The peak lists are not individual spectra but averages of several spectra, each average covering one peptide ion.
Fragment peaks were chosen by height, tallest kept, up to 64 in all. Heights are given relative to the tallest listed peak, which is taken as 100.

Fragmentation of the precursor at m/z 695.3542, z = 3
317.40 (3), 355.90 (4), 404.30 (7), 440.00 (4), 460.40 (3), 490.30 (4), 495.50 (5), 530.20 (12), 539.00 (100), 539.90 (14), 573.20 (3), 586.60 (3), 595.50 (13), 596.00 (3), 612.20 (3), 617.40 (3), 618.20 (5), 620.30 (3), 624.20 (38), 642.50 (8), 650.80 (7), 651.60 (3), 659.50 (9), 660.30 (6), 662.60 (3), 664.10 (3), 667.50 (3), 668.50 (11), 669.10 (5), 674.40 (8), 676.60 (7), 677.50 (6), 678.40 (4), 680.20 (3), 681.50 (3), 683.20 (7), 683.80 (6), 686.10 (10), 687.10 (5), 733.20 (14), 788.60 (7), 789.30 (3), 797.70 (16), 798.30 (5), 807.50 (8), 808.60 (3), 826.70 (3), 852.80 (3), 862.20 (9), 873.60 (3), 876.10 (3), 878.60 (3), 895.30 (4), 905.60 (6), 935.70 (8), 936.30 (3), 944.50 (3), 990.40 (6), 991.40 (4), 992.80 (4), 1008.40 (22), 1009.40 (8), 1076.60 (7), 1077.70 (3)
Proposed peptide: VDFEEM[Oxidation]QLPTAPHITLAR
Conf.: firm
PTMs: oxidation on M6
Theoretical neutral mass: 2083.0408 Da
Explained intensity: 58%
Source protein: Uncharacterized protein UNK4,15 (SPAC2E11.15, O14080)
Location: 57-74
Fragment annotation: 460.40: y4 | 490.30: y9 2+ | 530.20: y10-H2O 2+ or y10-NH3 2+ | 539.00: y10 2+ | 595.50: y11 2+ | 620.30: b5 | 624.20: y16 3+ | 659.50: y12 2+ | 733.20: y13 2+ | 797.70: y14 2+ | 807.50: y7 | 808.60: y7 13C | 862.20: y15 2+ | 878.60: y8 | 895.30: b7 | 935.70: y16 2+ | 990.40: b8-H2O | 1008.40: b8 | 1009.40: b8 13C | 1076.60: y10 | 1077.70: y10 13C

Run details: The sample was obtained from Schizosaccharomyces pombe. How were the ions fragmented? By CID. Fragments were measured at unit resolution, so match them within 0.5 m/z.